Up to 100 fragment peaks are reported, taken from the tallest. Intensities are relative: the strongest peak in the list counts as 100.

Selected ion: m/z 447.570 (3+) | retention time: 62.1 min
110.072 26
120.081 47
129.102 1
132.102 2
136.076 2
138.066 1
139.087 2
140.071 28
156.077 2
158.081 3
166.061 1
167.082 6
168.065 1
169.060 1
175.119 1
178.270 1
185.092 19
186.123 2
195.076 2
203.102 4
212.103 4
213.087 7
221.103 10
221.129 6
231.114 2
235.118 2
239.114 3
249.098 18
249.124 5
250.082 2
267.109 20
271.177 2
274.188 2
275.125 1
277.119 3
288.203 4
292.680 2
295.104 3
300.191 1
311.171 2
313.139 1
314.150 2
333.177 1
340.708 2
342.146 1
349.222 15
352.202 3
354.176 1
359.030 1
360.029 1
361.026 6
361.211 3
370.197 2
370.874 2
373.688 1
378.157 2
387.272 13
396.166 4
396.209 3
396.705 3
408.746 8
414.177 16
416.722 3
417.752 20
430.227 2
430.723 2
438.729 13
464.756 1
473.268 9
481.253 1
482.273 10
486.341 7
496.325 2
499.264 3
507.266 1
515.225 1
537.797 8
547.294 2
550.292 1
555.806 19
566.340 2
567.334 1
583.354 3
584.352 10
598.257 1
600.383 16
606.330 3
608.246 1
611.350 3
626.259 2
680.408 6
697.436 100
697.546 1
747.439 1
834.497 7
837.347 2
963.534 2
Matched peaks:
132.102 y1
288.203 y2
387.272 y3
486.341 y4
600.383 y5
697.436 y6
349.222 y6++
834.497 y7
417.752 y7++
963.534 y8
482.273 y8++
555.806 y9++
370.874 y9+++
606.330 y10++
271.177 y2-NH3
583.354 y5-NH3
680.408 y6-NH3
340.708 y6-NH3++
473.268 y8-H2O++
547.294 y9-NH3++
213.087 b2-H2O
626.259 b5-H2O
837.347 b7-H2O
203.102 a2
212.103 PN internal
221.129 TF-CO internal
231.114 TF-H2O internal
235.118 HP internal
239.114 EH-CO internal
249.098 EH-H2O internal
249.124 TF internal
267.109 EH internal
277.119 FE internal
311.171 PNV internal
396.166 FEH-H2O internal
414.177 FEH internal
515.225 TFEH internal
566.340 PNVVR internal
110.072 Imm-H
120.081 Imm-F
Shortlist: {"ETFEHPNVVRL": "almost certain, 99%"}
Mods: none
Formula: C60H93N17O18
Calculated mass: 1339.6884 Da
Source protein: Cyclin-dependent kinase 6 (CDK6, Q00534)
Protein positions: 69-79
Taxon: Homo sapiens
Observed mass: 1339.688 Da
Residues whose order the peaks leave open: none

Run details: This sample is of Homo sapiens origin. The study profiles HLA class I and class II (HLA-DR) ligandomes of primary acute myeloid leukemia tumor samples and two AML cell lines to look for endogenous neoantigens from recurrent shared mutations such as NPM1. Thirteen patient PBMC samples were each measured three times with complementary acquisition methods on an Orbitrap Elite, and the cell lines were measured on a Fusion Lumos. The sample: clinical group: acute myeloid leukemia; extract: HLA-bound peptides (immunoprecipitation). Enzyme field: none; sample not digested. Fragmentation: HCD.